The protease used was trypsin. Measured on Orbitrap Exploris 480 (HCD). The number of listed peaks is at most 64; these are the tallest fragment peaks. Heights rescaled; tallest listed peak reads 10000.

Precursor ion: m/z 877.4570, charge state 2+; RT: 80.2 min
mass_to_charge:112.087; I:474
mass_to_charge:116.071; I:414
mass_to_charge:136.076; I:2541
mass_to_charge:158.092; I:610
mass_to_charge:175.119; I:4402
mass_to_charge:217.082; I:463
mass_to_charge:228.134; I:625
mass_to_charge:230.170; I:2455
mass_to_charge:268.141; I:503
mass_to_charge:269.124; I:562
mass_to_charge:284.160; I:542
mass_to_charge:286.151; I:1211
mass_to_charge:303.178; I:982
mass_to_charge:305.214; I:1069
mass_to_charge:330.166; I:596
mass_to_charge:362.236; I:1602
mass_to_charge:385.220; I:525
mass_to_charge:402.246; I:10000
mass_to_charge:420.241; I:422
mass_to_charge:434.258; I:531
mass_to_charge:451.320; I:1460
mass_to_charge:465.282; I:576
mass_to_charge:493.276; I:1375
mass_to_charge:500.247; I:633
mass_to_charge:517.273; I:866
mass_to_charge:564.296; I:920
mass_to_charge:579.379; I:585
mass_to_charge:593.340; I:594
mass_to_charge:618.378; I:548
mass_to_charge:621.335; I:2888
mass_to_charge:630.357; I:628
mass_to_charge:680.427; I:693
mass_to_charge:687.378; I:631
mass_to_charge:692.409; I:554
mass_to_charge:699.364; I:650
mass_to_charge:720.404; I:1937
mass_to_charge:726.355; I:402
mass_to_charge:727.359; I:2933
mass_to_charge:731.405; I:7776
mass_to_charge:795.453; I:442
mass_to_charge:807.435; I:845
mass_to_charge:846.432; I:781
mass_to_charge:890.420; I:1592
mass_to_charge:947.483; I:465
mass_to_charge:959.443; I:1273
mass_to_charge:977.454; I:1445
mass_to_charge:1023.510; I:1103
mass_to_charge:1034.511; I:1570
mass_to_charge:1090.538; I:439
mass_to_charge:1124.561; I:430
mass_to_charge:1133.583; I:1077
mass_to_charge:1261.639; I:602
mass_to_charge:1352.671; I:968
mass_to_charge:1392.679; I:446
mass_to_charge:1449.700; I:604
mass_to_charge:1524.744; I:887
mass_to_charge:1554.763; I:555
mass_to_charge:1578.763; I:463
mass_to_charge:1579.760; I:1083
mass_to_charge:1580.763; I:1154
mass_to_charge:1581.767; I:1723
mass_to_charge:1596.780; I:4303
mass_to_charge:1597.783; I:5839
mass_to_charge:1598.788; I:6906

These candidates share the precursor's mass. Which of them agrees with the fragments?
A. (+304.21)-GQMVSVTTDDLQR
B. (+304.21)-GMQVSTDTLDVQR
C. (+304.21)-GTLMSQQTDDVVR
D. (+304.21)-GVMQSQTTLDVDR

B, peptide (+304.21)-GMQVSTDTLDVQR.

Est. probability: 99%
Peak annotations: 402.25 = y3+, 731.41 = y6+, 175.12 = y1+, 621.34 = b3+, 720.40 = b4+, 362.24 = b1+, 1034.51 = y9+, 493.28 = b2+, 286.15 = y2-NH3+, 1023.51 = b7+, 1133.58 = y10+, 305.21 = intact tag, 303.18 = y2+, 1352.67 = b10+, 517.27 = y4+, 807.44 = b5+, 846.43 = y7+, 500.25 = y4-NH3+, 630.36 = y5+, 228.13 = int(QV), 158.09 = y1-NH3+, 1261.64 = y11+, 330.17 = int(DTL), 593.34 = a3+, 465.28 = a2+, 692.41 = a4+, 385.22 = y3-NH3+, 112.09 = immonium R-NH3, 947.48 = y8+, 217.08 = int(TD), 1392.68 = y12+, 1124.56 = b8+
Probable co-eluting peptide: (+304.21)-DSGYYSLTAENSSGTDTQK(+304.21)/3 at m/z 878.10, with 451.32 = y1+, 564.30 = b3+, 579.38 = y2+, 680.43 = y3+, 727.36 = b4+, 795.45 = y4+, 890.42 = b5+, 977.45 = b6+, 1090.54 = b7+